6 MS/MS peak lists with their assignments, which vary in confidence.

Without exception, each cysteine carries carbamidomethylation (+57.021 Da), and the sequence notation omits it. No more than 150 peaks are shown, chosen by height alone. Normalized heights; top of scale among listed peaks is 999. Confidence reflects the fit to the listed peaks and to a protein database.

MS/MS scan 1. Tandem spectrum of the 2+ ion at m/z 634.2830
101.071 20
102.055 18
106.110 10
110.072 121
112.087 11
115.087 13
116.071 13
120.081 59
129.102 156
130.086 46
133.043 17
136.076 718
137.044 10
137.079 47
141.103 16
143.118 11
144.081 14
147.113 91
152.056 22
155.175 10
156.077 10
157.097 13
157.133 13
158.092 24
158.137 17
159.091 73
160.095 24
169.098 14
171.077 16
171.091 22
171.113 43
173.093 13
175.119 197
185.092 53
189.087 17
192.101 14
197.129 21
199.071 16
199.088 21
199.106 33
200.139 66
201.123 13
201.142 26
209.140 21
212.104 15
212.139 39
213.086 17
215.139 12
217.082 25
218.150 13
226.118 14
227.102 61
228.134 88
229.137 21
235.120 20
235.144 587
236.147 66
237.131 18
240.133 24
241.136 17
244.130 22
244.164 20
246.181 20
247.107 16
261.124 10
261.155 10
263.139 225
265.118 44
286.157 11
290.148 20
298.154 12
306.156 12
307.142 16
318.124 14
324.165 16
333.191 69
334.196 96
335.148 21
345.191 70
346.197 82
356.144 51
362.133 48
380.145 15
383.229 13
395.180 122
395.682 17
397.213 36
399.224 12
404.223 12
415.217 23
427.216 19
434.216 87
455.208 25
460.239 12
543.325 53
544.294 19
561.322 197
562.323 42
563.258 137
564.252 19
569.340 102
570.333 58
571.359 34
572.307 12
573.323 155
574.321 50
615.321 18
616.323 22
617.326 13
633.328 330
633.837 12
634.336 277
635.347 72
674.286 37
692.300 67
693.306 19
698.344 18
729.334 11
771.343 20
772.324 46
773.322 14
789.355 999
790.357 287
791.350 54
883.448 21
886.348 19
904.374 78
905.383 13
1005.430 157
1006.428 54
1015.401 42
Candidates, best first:
1) VYTDPEEVCR	firm
Explained intensity: 56%
Fragment matches: E immonium 102.06 | R-NH3 immonium 112.09 | C(cam) immonium 133.04 | Y immonium 136.08 | Y immonium M+1 137.08 | y1-NH3 158.09 | y1 175.12 | internal DP-CO 185.09 | internal TD-CO 189.09 | internal TD-H2O 199.07 | internal PE-CO 199.11 | internal DP 213.09 | internal TD 217.08 | internal PE 227.10 | a2 235.14 | a2 M+1 236.15 | internal YT-H2O 247.11 | b2 263.14 | internal YT 265.12 | y2-NH3 318.12 | y2 335.15 | internal PEE 356.14 | internal YTD-H2O 362.13 | internal YTD 380.15 | y6^2 395.18 | y6^2 M+1 395.68 | y3 434.22 | internal PEEV 455.21 | y4 563.26 | y5-H2O 674.29 | y5 692.30 | y5 M+1 693.31 | y6-H2O 771.34 | y6-NH3 772.32 | y6-NH3 M+1 773.32 | y6 789.36 | y6 M+1 790.36 | y7 904.37 | y7 M+1 905.38 | y8 1005.43 | y8 M+1 1006.43

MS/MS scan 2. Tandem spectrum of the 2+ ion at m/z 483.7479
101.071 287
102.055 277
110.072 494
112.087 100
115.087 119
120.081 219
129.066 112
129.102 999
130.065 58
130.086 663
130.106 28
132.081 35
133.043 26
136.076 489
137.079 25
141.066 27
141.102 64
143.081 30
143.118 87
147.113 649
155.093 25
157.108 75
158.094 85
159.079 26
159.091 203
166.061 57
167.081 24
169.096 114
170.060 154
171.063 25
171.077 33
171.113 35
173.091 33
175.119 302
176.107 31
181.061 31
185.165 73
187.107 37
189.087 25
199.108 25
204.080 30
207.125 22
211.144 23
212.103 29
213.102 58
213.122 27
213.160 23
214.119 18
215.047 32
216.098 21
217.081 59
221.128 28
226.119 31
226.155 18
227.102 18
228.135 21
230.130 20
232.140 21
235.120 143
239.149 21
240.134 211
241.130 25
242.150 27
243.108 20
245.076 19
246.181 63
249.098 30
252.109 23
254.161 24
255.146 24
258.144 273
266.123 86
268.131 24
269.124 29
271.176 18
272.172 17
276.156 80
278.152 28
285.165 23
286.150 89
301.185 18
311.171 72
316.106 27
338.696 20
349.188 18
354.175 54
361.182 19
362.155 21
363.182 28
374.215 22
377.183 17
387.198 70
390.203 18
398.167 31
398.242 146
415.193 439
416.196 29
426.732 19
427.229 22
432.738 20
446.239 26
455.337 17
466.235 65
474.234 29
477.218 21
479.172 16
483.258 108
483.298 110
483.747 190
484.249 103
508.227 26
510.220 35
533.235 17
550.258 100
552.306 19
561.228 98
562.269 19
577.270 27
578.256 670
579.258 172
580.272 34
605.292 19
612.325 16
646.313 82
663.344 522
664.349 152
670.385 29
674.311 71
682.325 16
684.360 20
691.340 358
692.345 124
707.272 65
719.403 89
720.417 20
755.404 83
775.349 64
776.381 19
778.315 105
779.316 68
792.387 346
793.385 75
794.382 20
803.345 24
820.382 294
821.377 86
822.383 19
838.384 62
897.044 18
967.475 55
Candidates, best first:
1) REEYLEK	firm
Explained intensity: 54%
Fragment matches: E immonium 102.06 | R-NH3 immonium 112.09 | y1-H2O 129.10 | y1-NH3 130.09 | y1-H2O M+1 130.11 | Y immonium 136.08 | Y immonium M+1 137.08 | y1 147.11 | y2-H2O 258.14 | b2-NH3 269.12 | y2 276.16 | b2 286.15 | a3 387.20 | b3-NH3 398.17 | b3 415.19 | b3 M+1 416.20 | prec^2 483.75 | prec^2 M+1 484.25 | a4 550.26 | y4 552.31 | b4-NH3 561.23 | b4 578.26 | b4 M+1 579.26 | a5 663.34 | a5 M+1 664.35 | b5-NH3 674.31 | b5 691.34 | b5 M+1 692.35 | a6 792.39 | a6 M+1 793.39 | a6 M+2 794.38 | b6 820.38

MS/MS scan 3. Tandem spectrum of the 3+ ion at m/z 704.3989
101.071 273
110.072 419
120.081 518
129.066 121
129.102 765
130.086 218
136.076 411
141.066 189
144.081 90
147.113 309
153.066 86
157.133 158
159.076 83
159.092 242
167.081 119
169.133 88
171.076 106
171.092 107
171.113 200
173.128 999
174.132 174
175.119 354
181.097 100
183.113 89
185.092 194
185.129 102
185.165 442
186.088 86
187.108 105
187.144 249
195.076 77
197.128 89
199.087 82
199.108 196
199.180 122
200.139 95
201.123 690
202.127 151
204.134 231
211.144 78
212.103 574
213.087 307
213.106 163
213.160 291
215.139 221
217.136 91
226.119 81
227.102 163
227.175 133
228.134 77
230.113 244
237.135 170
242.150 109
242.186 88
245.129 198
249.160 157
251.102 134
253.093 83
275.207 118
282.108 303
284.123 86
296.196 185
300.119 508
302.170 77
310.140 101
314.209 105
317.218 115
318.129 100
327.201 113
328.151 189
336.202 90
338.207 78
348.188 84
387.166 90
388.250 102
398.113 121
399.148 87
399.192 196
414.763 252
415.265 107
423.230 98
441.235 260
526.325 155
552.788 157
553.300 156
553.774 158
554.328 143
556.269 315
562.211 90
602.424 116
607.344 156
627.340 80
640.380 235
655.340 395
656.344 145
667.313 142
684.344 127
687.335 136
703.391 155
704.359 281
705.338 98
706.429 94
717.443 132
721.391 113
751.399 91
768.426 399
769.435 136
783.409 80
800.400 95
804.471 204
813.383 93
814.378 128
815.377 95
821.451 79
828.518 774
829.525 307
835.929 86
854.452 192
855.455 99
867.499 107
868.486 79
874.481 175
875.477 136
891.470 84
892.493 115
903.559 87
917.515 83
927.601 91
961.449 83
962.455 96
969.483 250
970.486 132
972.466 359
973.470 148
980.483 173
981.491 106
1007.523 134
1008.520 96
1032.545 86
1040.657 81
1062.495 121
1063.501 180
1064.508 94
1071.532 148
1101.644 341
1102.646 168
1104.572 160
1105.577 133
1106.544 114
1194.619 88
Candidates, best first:
1) (+42.01)-STSVPTKNDVLVPETLLKK	good
Explained intensity: 18%
Fragment matches: y1-H2O 129.10 | y1-NH3 130.09 | y1 147.11 | b2-H2O 213.09 | y2 275.21 | b3-H2O 300.12 | b3 318.13 | b4-H2O 399.19 | y7^2 414.76 | y7^2 M+1 415.27 | y5 602.42 | y7 828.52 | y7 M+1 829.53 | b9 972.47 | b9 M+1 973.47 | b10 1071.53

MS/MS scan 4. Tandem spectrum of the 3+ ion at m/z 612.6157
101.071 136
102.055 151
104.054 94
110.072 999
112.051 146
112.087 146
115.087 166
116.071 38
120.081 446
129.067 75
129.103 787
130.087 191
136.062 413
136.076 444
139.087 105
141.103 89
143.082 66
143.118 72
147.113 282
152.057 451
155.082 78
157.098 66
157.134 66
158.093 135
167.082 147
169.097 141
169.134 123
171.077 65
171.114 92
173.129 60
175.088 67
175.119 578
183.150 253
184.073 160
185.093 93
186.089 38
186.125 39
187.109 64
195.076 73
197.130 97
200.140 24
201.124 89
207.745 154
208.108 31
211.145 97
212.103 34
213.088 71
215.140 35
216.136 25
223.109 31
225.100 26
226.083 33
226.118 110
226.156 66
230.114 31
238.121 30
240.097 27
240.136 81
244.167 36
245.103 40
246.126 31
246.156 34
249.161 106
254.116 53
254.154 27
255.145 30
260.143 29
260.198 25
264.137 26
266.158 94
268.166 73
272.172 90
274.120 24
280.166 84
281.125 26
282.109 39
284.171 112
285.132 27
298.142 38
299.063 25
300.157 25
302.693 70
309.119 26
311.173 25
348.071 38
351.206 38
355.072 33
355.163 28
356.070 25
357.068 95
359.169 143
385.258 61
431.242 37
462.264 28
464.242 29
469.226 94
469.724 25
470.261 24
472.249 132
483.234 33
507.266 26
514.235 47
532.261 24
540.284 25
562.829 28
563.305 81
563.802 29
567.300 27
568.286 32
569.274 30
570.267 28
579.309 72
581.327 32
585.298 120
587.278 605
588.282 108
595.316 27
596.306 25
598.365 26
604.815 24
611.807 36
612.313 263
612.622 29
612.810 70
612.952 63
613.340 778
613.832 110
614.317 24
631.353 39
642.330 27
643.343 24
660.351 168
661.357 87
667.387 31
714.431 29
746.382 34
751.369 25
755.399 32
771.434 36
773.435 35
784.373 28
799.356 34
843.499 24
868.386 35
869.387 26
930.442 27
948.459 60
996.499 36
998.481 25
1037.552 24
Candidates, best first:
1) RSDLDPDS(+79.97)PITQFHK	firm
Explained intensity: 32%
Fragment matches: Q immonium 101.07 | H immonium 110.07 | R-NH3 immonium 112.09 | F immonium 120.08 | y1-H2O 129.10 | y1-NH3 130.09 | y1 147.11 | y2 284.17 | b3 359.17 | y3 431.24 | y8-H3PO4^2 470.26 | b4 472.25 | b5-H2O 569.27 | b5 587.28 | b5 M+1 588.28 | y5-H2O 642.33 | y5 660.35 | y5 M+1 661.36 | y6 773.44 | b7 799.36 | b8-H3PO4 868.39 | b8-H3PO4 M+1 869.39

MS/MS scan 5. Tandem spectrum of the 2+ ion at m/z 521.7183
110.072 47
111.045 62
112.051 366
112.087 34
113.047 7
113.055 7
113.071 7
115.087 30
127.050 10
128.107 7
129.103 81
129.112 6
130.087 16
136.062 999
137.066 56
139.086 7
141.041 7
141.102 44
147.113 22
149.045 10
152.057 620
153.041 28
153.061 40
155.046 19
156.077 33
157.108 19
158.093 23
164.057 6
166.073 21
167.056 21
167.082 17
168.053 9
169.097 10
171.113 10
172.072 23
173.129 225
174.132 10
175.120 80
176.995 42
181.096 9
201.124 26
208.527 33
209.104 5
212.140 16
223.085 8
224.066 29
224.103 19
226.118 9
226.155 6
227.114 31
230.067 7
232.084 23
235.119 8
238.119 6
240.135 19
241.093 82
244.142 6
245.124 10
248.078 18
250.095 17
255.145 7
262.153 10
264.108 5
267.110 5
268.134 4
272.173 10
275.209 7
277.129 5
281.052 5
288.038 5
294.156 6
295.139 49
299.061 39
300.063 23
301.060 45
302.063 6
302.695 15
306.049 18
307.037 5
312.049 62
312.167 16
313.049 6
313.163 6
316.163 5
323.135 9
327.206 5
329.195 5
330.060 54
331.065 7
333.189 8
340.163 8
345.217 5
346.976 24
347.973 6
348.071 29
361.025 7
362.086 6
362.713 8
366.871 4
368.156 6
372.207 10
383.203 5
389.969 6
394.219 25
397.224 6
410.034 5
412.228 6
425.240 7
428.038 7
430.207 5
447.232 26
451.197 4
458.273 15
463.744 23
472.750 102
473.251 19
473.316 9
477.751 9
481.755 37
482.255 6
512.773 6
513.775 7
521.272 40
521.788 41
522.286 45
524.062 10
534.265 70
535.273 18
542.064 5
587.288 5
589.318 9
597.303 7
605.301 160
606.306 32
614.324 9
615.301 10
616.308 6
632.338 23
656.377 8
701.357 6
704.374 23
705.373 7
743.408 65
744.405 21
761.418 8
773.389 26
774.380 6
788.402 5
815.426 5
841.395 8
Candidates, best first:
1) GNS(+79.97)VASNASR	good
Explained intensity: 14%
Fragment matches: R-NH3 immonium 112.09 | b2-NH3 155.05 | y1-H2O 157.11 | y1-NH3 158.09 | b2 172.07 | y1 175.12 | b3-H3PO4 241.09 | y2-H2O 244.14 | y2-NH3 245.12 | y2 262.15 | y3-NH3 316.16 | y3 333.19 | b4-H3PO4 340.16 | y4-NH3 430.21 | y4 447.23 | y5 534.27 | y5 M+1 535.27 | y6-H2O 587.29 | y6 605.30 | y6 M+1 606.31 | y7 704.37 | y7 M+1 705.37 | y8-H3PO4 773.39

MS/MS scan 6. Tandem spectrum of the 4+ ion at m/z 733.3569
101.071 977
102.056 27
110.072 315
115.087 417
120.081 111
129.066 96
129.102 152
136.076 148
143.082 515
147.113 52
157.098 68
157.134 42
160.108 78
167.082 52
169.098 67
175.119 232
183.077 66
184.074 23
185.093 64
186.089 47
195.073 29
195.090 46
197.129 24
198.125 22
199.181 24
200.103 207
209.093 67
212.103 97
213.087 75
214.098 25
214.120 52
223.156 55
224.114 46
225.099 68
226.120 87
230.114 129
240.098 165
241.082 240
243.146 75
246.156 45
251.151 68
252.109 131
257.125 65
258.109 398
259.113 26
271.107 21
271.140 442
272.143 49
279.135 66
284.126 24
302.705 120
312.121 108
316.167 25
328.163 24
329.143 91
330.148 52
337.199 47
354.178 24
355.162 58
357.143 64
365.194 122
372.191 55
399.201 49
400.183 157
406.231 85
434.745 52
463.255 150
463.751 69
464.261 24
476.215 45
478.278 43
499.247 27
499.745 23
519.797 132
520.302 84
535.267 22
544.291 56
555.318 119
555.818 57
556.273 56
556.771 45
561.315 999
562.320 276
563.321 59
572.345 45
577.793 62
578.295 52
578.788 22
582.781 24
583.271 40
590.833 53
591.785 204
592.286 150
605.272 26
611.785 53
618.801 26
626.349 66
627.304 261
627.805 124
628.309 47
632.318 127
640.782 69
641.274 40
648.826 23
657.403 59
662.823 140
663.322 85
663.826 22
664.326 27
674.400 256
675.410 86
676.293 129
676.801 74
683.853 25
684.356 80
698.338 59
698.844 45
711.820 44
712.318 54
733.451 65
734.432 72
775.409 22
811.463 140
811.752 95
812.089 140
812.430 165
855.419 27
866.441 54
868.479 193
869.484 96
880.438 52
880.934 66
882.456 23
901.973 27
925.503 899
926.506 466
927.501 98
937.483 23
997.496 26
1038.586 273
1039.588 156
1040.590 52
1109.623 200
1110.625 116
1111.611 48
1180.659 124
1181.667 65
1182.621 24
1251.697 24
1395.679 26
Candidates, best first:
1) AAQEPS(+79.97)YQRPGSAAGGAAAAIGGHLPAFAR	tentative
2) AAQEPSYQRPGS(+79.97)AAGGAAAAIGGHLPAFAR	tentative
3) AAQEPSY(+79.97)QRPGSAAGGAAAAIGGHLPAFAR	speculative
Same sequence; the site is what is uncertain.
Fragment matches for the leading candidate: Q immonium 101.07 | E immonium 102.06 | H immonium 110.07 | a2 115.09 | F immonium 120.08 | internal AG 129.07 | Y immonium 136.08 | b2 143.08 | internal PA 169.10 | y1 175.12 | internal AGG 186.09 | internal GH 195.09 | internal AQ 200.10 | internal SAA-H2O 212.10 | internal AAA 214.12 | internal HL-CO 223.16 | internal SAA 230.11 | internal QE-H2O 240.10 | a3 243.15 | y2 246.16 | internal HL 251.15 | internal GGH 252.11 | internal AAGG 257.13 | internal QE 258.11 | internal QE M+1 259.11 | b3 271.14 | b3 M+1 272.14 | internal PAF 316.17 | internal QEP 355.16 | internal IGGH 365.19 | a4 372.19 | b4 400.18 | y7^2 406.23 | y8^2 434.75 | y9^2 463.26 | y10^2 519.80 | y10^2 M+1 520.30 | y5-NH3 544.29 | y11^2 555.32 | y11^2 M+1 555.82 | y5 561.32 | y5 M+1 562.32 | y5 M+2 563.32 | y12^2 590.83 | y13^2 626.35 | y6 674.40 | y7 811.46 | y8 868.48 | y8 M+1 869.48 | y21-NH3^2 901.97 | y9 925.50 | y9 M+1 926.51 | y9 M+2 927.50 | y10 1038.59 | y10 M+1 1039.59 | y10 M+2 1040.59 | y11 1109.62 | y11 M+1 1110.63 | y12 1180.66 | y12 M+1 1181.67 | y13 1251.70

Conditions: This one is from Neurospora crassa. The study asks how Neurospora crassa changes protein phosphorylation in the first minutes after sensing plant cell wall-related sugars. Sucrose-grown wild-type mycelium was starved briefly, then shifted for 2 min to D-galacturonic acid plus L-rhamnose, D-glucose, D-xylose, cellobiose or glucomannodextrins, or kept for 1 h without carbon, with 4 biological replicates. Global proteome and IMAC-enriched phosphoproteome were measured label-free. Proteins were subjected to digestion with trypsin. The mass spectrometer used for acquisition was Q Exactive.